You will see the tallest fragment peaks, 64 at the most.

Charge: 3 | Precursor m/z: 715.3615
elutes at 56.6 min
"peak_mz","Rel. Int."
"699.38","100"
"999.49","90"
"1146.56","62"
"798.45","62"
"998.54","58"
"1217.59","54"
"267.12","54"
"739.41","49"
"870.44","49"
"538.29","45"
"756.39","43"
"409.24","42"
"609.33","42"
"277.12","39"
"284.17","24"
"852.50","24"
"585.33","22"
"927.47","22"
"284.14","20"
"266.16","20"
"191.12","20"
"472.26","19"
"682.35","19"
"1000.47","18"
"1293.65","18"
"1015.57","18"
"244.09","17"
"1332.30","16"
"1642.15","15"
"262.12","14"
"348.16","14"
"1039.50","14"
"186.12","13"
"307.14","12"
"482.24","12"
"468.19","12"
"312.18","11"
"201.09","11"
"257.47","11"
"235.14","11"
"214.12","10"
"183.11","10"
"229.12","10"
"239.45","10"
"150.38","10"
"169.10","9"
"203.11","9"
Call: [+57.0215]-KSQALNVEAFENFAEYVK 55%; K[+57.0215]SQALNVEAFENFAEYVK 35%
Protein match: Aminopeptidase HP_1037 (HP_1037, O25681); Position in protein: 134-151; Measured neutral mass: 2143.063 Da
Marked peaks (first sequence): 186.12 is b1 | 201.09 is int EA | 214.12 is int NV | 229.12 is int VE | 244.09 is int EN | 262.12 is int NF | 277.12 is int FE | 284.17 is b5-H2O 2+ | 348.16 is int EAF | 409.24 is y3 | 472.26 is b4 | 538.29 is y4 | 585.33 is b5 | 609.33 is y5 | 682.35 is b6-NH3 | 699.38 is b6 | 756.39 is y6 | 798.45 is b7 | 870.44 is y7 | 927.47 is b8 | 998.54 is b9 | 999.49 is y8 | 1146.56 is y9 | 1217.59 is y10

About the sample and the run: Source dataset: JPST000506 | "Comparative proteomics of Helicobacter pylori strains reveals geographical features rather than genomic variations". Sample details: organism: Helicobacter pylori. Digestion enzyme: trypsin.